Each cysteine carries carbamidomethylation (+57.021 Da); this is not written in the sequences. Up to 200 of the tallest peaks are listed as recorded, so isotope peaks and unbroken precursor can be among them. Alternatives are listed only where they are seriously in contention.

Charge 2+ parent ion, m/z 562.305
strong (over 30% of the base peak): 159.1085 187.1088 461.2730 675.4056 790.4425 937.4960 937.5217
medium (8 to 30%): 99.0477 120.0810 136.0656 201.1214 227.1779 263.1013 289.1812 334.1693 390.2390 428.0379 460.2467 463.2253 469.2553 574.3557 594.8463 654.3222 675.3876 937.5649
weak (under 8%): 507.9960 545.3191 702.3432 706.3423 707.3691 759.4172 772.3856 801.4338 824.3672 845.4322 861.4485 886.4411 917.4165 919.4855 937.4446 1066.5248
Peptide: SVFDTLATAAK - almost certain, 99%
Modifications: none | Elemental formula: C50H82N12O17 | Theoretical neutral mass: 1122.5921 Da | Backbone bonds with an ion: 6 of 10 | Organism: Escherichia coli
Matched peaks:
  390.24 y4
  461.27 y5
  574.36 y6
  675.41 y7
  790.44 y8
  937.50 y9
  469.26 y9(2+)
  187.11 b2
  201.12 y2-NH3
  919.49 y9-H2O
  460.25 y9-H2O(2+)
  263.10 int(FD)
  120.08 imm. F

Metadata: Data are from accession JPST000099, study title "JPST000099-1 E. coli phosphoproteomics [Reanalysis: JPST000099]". The biological source of the sample is Escherichia coli. Sample details: extract: phosphopeptide enrichment. Proteolysis was carried out with trypsin. Acquisition instrument: TripleTOF 5600.